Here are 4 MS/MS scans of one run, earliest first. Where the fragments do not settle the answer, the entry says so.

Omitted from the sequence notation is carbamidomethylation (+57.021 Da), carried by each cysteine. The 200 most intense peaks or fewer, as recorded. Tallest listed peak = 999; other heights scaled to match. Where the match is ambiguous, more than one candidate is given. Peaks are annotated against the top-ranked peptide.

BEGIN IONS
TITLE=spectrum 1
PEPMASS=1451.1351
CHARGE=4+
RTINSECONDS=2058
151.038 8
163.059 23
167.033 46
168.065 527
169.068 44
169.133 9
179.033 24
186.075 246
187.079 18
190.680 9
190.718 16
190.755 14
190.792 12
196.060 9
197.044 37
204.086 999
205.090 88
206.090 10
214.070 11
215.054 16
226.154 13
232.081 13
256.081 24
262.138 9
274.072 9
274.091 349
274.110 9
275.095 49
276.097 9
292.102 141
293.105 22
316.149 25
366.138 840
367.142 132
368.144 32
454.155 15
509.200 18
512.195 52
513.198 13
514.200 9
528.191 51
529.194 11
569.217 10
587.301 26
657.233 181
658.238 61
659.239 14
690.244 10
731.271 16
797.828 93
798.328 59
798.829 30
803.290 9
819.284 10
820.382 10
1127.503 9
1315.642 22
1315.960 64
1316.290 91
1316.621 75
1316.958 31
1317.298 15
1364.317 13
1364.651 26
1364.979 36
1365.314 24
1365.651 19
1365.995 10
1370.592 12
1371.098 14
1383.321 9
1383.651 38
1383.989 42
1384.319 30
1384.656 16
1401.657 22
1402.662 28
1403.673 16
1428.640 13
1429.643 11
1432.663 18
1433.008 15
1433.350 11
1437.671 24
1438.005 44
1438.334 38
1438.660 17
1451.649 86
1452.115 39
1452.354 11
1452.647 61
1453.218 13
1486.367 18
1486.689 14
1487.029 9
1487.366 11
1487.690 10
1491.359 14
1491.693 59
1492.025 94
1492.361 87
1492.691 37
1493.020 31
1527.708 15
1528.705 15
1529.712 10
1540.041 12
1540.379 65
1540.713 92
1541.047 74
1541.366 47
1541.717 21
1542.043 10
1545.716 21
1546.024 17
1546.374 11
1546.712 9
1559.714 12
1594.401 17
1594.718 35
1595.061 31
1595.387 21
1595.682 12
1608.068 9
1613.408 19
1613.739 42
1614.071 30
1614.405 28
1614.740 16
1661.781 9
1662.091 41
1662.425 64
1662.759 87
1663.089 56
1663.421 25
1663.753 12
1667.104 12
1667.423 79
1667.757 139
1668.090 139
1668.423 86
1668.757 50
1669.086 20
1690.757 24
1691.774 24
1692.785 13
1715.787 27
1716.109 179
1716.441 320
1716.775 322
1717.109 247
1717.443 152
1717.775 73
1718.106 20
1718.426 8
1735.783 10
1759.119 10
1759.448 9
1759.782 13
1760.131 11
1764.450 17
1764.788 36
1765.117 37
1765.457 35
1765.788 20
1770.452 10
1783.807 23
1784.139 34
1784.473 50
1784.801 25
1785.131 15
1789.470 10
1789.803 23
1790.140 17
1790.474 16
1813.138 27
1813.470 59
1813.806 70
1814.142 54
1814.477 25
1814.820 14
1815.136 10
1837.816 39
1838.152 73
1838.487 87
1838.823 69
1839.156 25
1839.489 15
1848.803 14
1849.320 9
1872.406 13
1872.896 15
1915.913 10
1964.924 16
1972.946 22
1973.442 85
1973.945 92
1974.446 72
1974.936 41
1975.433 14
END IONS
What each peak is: no ion series assigned
Proposed peptide: not identified

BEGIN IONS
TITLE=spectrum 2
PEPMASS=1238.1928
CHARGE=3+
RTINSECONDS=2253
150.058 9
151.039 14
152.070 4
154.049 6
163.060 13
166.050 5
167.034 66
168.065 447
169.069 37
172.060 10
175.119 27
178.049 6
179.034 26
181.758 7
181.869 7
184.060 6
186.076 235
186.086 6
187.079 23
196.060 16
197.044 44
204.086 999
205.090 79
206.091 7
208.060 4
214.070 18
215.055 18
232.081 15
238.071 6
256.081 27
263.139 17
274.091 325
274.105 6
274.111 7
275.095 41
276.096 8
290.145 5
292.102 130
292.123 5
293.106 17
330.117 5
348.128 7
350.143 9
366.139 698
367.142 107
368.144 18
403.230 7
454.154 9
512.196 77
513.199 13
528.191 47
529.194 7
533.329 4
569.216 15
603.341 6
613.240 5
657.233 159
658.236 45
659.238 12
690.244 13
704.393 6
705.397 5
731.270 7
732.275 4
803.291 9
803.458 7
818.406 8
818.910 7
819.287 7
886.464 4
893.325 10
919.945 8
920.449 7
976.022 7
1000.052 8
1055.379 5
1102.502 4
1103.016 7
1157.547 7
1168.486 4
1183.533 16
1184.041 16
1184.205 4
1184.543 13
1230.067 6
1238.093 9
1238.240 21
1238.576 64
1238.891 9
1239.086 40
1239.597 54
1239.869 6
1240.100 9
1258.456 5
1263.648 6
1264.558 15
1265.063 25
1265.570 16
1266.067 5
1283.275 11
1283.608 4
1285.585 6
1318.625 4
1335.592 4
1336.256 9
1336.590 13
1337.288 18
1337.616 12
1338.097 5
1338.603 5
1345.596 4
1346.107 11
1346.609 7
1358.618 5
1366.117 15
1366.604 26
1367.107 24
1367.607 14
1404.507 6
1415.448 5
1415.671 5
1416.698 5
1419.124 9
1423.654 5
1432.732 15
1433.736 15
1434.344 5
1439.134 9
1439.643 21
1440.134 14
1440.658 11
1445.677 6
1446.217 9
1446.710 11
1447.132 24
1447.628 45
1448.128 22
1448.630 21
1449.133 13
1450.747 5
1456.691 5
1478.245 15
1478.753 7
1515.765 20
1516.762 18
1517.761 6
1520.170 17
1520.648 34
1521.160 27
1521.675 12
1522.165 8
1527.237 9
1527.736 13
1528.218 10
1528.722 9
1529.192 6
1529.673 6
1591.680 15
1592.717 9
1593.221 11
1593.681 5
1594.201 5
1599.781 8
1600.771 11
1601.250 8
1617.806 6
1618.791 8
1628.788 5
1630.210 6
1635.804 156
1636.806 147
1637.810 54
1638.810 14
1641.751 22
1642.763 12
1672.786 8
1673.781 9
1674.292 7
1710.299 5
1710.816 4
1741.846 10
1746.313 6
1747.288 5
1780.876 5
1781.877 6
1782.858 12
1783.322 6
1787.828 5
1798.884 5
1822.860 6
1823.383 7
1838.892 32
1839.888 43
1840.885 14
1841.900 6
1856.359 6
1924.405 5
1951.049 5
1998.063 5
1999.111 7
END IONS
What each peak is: no ion series assigned
Proposed peptide: no peptide assigned

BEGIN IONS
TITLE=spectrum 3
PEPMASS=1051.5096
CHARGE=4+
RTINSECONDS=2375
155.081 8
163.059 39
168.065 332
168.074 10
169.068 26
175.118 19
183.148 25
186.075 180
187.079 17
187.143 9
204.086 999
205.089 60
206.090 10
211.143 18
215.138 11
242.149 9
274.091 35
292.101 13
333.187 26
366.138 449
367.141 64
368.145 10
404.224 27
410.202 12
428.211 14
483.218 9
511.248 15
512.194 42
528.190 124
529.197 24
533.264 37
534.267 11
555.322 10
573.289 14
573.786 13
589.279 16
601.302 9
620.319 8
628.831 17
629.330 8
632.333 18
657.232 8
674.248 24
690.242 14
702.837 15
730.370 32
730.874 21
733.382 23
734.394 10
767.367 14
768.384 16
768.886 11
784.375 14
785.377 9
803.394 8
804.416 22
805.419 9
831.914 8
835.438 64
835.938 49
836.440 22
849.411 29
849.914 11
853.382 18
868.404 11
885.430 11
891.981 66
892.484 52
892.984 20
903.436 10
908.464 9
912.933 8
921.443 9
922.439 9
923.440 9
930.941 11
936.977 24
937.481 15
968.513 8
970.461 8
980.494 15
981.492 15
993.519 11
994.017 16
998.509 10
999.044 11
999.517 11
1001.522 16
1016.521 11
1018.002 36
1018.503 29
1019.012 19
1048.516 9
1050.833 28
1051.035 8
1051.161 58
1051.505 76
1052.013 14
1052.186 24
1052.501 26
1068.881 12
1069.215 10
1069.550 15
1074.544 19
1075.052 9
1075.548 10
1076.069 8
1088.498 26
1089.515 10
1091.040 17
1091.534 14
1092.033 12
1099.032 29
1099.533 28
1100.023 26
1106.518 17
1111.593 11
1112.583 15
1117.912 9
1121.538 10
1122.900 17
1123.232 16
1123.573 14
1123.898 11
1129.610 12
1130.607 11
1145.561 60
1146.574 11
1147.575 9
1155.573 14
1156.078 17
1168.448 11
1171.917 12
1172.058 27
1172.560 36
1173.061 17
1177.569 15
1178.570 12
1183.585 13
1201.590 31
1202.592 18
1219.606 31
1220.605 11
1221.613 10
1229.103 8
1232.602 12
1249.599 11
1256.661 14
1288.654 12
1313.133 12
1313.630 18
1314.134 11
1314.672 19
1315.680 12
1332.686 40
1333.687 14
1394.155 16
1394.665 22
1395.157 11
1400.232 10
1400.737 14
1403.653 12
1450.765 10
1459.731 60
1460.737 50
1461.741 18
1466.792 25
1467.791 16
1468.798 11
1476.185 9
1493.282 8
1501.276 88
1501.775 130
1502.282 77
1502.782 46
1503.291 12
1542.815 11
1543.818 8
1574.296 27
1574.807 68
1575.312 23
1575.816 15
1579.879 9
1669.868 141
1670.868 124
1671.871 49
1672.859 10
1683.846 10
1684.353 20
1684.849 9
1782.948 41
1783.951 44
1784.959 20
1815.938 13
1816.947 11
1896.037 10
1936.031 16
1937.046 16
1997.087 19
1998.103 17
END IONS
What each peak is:
ion	m/z
y1	175.12
y3	333.19
y4	404.22
y5	533.26
y6	632.33
y7	733.38
y8	804.42
y12	1256.66
y12++	628.83
y14	1466.79
b4	428.21
b9	903.44
b10	1016.52
b11	1129.61
b4-H2O	410.20
b5-H2O	511.25
b8-H2O	784.38
b9-H2O	885.43
b10-H2O	998.51
b11-H2O	1111.59
b11-NH3	1112.58
HexNAc-2H2O	168.07
HexNAc-H2O	186.08
HexNAc	204.09
HexHexNAc	366.14
HexHexNAcFuc	512.19
Hex2HexNAc	528.19
Y2++	1501.28
Y2+Fuc++	1574.30
internal LP-CO	183.15
internal LT-CO	187.14
internal LP	211.14
internal LT	215.14
internal LQ	242.15
HexNAc-2H2O iso1	169.07
HexNAc-H2O iso1	187.08
HexNAc iso1	205.09
HexHexNAc iso1	367.14
HexHexNAc iso2	368.15
Hex2HexNAc iso1	529.20
y5 iso1	534.27
y12++ iso1	629.33
b8-H2O iso1	785.38
y8 iso1	805.42
b10-H2O iso1	999.52
b11 iso1	1130.61
y14 iso1	1467.79
y14 iso2	1468.80
Y2++ iso1	1501.78
Y2++ iso2	1502.28
Y2++ iso3	1502.78
Y2+Fuc++ iso1	1574.81
Y2+Fuc++ iso2	1575.31
Y2+Fuc++ iso3	1575.82
Proposed peptide: EANLTSSVTILPLPLQNATVEAGTR plus an N-glycan near 1607 Da; its composition is open, taking the precursor as the M+1 isotope peak - 0.90

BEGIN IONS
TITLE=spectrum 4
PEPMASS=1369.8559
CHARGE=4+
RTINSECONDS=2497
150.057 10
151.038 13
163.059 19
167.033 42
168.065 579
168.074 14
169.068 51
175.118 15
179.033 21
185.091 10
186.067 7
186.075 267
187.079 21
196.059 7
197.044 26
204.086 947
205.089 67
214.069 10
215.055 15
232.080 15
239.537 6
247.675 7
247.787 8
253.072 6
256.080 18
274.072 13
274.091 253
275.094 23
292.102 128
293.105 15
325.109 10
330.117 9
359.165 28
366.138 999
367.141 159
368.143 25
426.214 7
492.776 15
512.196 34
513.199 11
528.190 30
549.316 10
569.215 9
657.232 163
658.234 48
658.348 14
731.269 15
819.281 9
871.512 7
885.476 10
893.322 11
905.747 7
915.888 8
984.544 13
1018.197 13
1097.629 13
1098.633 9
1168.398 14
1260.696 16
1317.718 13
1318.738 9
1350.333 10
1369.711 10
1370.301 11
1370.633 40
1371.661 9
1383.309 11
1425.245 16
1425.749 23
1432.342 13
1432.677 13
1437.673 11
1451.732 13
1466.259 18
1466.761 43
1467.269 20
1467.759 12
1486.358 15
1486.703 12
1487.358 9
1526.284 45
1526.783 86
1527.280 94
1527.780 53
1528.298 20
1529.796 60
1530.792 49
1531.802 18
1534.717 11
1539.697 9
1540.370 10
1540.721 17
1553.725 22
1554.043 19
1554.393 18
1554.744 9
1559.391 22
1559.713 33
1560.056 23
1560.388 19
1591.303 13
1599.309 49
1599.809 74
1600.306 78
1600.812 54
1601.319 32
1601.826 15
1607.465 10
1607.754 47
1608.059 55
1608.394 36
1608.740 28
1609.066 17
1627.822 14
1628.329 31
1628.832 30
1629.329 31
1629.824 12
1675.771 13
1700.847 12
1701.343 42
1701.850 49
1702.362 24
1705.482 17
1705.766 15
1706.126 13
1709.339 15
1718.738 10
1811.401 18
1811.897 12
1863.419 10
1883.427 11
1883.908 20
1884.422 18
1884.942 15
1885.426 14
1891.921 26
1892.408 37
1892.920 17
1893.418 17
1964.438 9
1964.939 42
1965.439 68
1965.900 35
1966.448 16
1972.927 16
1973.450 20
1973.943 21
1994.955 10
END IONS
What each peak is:
ion	m/z
y1	175.12
b3	359.17
b6	658.35
b8	885.48
b9	984.54
b9++	492.78
b10	1097.63
b10++	549.32
b11	1260.70
b12	1317.72
b14	1529.80
HexNAc-2H2O	168.07
HexNAc-H2O	186.08
HexNAc	204.09
NeuAc-H2O	274.09
NeuAc	292.10
HexHexNAc	366.14
HexHexNAcFuc	512.20
Hex2HexNAc	528.19
HexHexNAcNeuAc	657.23
Y1++	1526.28
Y1+Fuc++	1599.31
Y2++	1627.82
Y2+Fuc++	1700.85
internal SP	185.09
HexNAc-2H2O iso1	169.07
HexNAc-H2O iso1	187.08
HexNAc iso1	205.09
NeuAc-H2O iso1	275.09
NeuAc iso1	293.11
HexHexNAc iso1	367.14
HexHexNAc iso2	368.14
HexHexNAcFuc iso1	513.20
HexHexNAcNeuAc iso1	658.23
b10 iso1	1098.63
Y1++ iso1	1526.78
Y1++ iso2	1527.28
Y1++ iso3	1527.78
b14 iso1	1530.79
b14 iso2	1531.80
Y1+Fuc++ iso1	1599.81
Y1+Fuc++ iso2	1600.31
Y1+Fuc++ iso3	1600.81
Y2++ iso1	1628.33
Y2++ iso2	1628.83
Y2++ iso3	1629.33
Y2+Fuc++ iso1	1701.34
Y2+Fuc++ iso2	1701.85
Y2+Fuc++ iso3	1702.36
Proposed peptide: RSDSVILNVLYGPDAPTISPLNTSYR, glycosylated (about 2628 Da of glycan, composition uncertain) - 0.90

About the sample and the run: Proteins were subjected to digestion with trypsin. Spectra were acquired by HCD fragmentation.